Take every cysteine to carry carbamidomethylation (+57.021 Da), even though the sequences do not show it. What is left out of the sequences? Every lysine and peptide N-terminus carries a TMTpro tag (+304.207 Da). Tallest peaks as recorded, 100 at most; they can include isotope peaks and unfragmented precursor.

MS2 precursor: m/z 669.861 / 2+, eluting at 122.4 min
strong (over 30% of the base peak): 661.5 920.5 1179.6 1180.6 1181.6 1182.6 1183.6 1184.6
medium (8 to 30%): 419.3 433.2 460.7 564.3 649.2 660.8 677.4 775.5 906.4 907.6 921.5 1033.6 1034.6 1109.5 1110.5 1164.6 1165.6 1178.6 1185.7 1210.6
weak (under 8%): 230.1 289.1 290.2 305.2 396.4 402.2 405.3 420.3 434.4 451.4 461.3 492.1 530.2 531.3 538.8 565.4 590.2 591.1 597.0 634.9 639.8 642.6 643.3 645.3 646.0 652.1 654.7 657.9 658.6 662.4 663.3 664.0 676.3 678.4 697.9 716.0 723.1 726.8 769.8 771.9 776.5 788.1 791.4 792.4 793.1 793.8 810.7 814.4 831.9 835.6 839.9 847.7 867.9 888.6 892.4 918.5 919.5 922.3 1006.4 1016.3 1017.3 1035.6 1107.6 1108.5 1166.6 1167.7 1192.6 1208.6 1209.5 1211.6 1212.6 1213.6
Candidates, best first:
1) QMLNELMR [99%]
Molecular formula: C50[13C]7H100N14[15N]2O16S2
Theoretical neutral mass: 1337.7120 Da
Explained intensity: 30%
Bond coverage: 7 of 7
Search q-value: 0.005
From protein: Pericentriolar material 1 protein (PCM1, Q15154)
Residues the ladder does not order: none
Annotation: b5 920.5 | y3 419.3 | b6 1033.6 | b1 433.2 | y7 906.4 | b2 564.3 | b7 1164.6 | b6 13C 1034.6 | b7 13C 1165.6 | y6 775.5 | b3 677.4 | prec-H2O²⁺ 660.8 | b5 13C 921.5 | b4 791.4 | y5-NH3 645.3 | y2-NH3 289.1 | y3 13C 420.3 | b4 13C 792.4 | y6 13C 776.5 | b1 13C 434.4 | b2 13C 565.4 | a1 405.3 | y4-H2O 530.2 | y3-NH3 402.2 | b3 13C 678.4

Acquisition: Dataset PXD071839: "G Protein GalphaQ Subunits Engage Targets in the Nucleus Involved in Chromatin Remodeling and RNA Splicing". Sampled organism(s): Homo sapiens. Sample conditions: strain: HEK293A; material: cells; extract: streptavidin pulldown of biotinylated proteins; multiplexed conditions: Galphaq(Q209L)-TurboID, Galphaq(wild type)-TurboID, TurboID-CaaX control. Digestion enzyme: trypsin. Note that the data were acquired on Orbitrap Fusion with CID fragmentation. Low-resolution MS/MS; allow 0.5 m/z on fragment masses.